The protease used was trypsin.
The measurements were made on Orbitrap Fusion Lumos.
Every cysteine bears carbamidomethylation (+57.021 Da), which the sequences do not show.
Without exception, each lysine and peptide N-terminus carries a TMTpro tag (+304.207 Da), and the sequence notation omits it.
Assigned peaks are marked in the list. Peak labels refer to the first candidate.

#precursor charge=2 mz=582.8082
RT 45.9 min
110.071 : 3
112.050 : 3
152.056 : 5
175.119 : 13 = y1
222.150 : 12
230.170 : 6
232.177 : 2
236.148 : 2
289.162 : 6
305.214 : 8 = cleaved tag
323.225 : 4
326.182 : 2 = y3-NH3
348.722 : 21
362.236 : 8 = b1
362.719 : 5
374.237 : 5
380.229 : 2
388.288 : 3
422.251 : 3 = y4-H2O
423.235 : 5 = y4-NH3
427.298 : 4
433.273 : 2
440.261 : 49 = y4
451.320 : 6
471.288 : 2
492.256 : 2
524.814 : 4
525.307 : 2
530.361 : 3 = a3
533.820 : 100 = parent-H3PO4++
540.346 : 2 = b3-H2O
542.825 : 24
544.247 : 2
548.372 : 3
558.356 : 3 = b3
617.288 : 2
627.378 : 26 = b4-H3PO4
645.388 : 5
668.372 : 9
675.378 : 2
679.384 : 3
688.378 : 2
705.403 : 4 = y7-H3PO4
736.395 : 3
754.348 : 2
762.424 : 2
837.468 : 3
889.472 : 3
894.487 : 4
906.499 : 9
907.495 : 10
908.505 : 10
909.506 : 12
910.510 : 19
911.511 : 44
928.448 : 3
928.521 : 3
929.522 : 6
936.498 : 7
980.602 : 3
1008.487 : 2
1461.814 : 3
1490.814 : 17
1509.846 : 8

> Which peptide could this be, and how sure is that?
GPVS[+79.9663]PPAR
Probability correct: 0.99

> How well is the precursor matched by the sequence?
The theoretical m/z is 582.8085, which gives an error of -0.5 ppm.